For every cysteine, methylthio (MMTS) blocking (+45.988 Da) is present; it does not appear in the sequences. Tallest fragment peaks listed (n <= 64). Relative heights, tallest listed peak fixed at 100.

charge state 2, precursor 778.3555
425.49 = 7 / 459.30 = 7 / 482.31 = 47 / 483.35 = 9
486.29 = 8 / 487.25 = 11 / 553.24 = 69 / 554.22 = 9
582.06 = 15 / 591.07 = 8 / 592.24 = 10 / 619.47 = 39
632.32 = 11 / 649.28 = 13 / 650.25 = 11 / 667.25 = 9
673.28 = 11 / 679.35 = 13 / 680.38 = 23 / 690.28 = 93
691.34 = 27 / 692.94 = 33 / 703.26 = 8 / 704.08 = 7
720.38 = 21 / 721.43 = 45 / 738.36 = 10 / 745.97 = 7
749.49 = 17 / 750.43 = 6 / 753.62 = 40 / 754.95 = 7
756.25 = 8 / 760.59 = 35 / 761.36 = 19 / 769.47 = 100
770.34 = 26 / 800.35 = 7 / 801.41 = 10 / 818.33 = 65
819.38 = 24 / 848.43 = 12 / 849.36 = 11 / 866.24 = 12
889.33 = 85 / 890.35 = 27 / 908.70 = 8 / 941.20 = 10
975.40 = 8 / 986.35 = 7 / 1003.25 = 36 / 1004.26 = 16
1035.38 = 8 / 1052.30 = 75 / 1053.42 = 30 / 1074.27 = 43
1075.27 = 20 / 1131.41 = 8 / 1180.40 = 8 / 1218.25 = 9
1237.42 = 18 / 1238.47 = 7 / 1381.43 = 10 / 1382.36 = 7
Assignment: GGGFGQYAQHAGSYR
Estimated probability: 99%
Chemical formula: C68H94N22O21; Intensity explained: 76%; Cleavages seen: 13 of 14; Protein match: Uncharacterized protein (BEMITA_LOCUS9348, A0A9P0F656); Residues: 595-609; Measured neutral mass: 1554.696 Da; Order taken from the database: none
Assignments:
ion	m/z
y4	482.31
y5	553.24
y6	690.28
y7	818.33
y8	889.33
y9	1052.30
y10	1180.40
y10^2	591.07
y11	1237.42
y11^2	619.47
y12^2	692.94
y13^2	721.43
b7	667.25
b8	738.36
b9	866.24
b10	1003.25
b11	1074.27
b12	1131.41
b13	1218.25
b14	1381.43
y6-17	673.28
y7-18	800.35
y9-17	1035.38
b6-18	486.29
b6-17	487.25
b7-18	649.28
b9-18	848.43
b10-17	986.35
a10	975.40
p-18^2	769.47
y4 M+1	483.35
y5 M+1	554.22
y6 M+1	691.34
y7 M+1	819.38
y8 M+1	890.35
b10 M+1	1004.26
y9 M+1	1053.42
b11 M+1	1075.27
y11 M+1	1238.47
b14 M+1	1382.36

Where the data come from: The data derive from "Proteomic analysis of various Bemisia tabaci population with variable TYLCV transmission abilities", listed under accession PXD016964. Sample origin: Bemisia tabaci. Experimental condition: material: whole adult insects; medium: cotton seedlings. Proteins were subjected to digestion with trypsin. Run on LTQ Orbitrap Velos. MS2 resolution: low (0.5 m/z tolerance).